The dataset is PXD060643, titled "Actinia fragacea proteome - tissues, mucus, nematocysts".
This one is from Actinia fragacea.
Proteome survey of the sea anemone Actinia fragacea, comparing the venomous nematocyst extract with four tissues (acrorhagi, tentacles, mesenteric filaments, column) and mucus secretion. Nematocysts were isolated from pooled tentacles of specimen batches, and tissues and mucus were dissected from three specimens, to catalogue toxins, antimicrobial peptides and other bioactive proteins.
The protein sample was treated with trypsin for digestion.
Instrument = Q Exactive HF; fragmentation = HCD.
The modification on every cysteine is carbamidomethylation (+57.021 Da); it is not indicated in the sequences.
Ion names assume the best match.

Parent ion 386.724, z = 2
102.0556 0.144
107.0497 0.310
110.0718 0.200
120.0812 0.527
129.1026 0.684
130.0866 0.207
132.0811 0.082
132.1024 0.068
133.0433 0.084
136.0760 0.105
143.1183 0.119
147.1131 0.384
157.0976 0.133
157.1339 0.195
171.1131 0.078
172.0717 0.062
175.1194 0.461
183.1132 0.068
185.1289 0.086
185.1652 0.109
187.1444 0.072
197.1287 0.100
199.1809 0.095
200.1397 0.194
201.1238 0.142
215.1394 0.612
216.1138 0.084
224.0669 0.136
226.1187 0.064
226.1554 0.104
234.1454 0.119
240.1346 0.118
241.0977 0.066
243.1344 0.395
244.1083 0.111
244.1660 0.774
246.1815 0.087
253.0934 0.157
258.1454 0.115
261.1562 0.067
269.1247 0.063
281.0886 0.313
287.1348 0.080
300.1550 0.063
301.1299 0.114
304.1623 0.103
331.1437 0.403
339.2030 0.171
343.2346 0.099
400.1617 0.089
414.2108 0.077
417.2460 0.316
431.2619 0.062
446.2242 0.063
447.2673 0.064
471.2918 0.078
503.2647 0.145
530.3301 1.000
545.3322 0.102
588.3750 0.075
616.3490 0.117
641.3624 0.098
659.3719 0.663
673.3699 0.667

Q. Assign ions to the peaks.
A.
129.1026 → a2
130.0866 → y1-NH3
133.0433 → immonium C(cam)
147.1131 → y1
157.0976 → b2
226.1554 → y2-H2O
244.1660 → y2
331.1437 → int. GLC
343.2346 → y3
503.2647 → y4
616.3490 → y5
673.3699 → y6

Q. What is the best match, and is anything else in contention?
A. VGLCVPK
Estimated confidence: firm
Alternative assignments: nothing close